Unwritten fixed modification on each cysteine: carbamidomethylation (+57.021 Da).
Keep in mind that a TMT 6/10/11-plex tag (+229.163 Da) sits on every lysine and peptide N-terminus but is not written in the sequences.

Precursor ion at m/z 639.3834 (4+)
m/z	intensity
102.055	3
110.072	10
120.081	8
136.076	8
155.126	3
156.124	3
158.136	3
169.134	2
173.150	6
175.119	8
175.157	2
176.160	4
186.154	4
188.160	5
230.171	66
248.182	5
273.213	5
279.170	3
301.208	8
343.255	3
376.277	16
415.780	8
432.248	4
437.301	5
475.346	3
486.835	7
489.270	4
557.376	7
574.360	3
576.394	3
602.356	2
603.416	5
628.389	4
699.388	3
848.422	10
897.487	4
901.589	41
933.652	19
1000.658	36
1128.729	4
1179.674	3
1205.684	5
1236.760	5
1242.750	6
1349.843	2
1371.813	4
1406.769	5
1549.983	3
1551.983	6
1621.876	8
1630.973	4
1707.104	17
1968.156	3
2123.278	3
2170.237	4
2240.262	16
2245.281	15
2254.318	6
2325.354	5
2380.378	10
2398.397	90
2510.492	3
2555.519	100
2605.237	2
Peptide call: AMGIMDKLSTDKTVK
Match confidence: 0.99
Modified residues: only the fixed ones
Formula: C101[13C]16H204N22[15N]4O31S2
Error: -0.0 ppm
Source protein: Nipped-B-like protein (NIPBL, Q6KC79)
Observed mass: 2553.504 Da
Residues whose order the peaks leave open: M5-D6, S9-D11
Peak annotations:
  230.171 tag ion
  273.213 a1
  301.208 b1
  376.277 y1
  432.248 b2
  475.346 y2
  489.270 b3
  574.360 a4
  576.394 y3
  602.356 b4
  848.422 b6
  933.652 y4
  1205.684 b7
  1236.760 y7
  1349.843 y8
  1621.876 b11
  1707.104 y9
  2123.278 y13
  2254.318 y14

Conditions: Sample origin: Homo sapiens. The digest was prepared with trypsin. Recorded on Q Exactive HF-X. Peaks come from MaxQuant's processed lists, in which most multiply charged fragments are given as 1+.